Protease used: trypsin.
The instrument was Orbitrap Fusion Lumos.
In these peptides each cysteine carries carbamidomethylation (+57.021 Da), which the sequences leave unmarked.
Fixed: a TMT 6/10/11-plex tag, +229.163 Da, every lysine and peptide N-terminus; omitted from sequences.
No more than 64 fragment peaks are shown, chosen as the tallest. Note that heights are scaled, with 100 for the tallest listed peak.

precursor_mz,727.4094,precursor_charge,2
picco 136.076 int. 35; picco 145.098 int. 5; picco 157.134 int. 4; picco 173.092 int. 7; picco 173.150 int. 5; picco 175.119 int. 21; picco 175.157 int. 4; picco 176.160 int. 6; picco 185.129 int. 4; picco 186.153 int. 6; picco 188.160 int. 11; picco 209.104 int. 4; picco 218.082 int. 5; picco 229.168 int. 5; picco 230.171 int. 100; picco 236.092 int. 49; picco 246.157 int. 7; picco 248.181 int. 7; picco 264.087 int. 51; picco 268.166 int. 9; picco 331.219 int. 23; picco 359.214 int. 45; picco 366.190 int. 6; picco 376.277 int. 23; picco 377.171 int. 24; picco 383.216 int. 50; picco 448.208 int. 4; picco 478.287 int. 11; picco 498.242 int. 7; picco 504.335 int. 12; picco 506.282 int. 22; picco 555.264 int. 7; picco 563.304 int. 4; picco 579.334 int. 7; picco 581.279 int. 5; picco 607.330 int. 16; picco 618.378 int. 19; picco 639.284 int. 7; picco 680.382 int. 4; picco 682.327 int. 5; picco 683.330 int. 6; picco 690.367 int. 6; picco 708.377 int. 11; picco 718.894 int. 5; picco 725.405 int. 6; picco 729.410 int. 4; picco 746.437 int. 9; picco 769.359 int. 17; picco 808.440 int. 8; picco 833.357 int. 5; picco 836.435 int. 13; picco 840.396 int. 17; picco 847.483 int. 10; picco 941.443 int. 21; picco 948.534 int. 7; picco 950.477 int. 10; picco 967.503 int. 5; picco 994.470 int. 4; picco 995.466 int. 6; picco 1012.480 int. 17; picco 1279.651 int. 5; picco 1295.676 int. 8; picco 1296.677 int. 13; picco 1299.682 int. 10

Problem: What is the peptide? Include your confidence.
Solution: EFTTQNQK (secure)

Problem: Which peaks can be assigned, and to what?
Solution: y1 at 376.28, y2 at 504.34, y3 at 618.38, y4 at 746.44, y5 at 847.48, y6 at 948.53, b1 at 359.21, b2 at 506.28, b3 at 607.33, b4 at 708.38, b5 at 836.44, b6 at 950.48, y4-NH3 at 729.41, b4-H2O at 690.37, a1 at 331.22, a2 at 478.29, a3 at 579.33, a4 at 680.38, a5 at 808.44, precursor-NH3²⁺ at 718.89, cleaved tag at 230.17

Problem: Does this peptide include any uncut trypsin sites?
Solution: Missed cleavages: none.

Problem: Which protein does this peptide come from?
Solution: LIM domain and actin-binding protein 1 (Lima1, Q9ERG0), residues 712 to 719.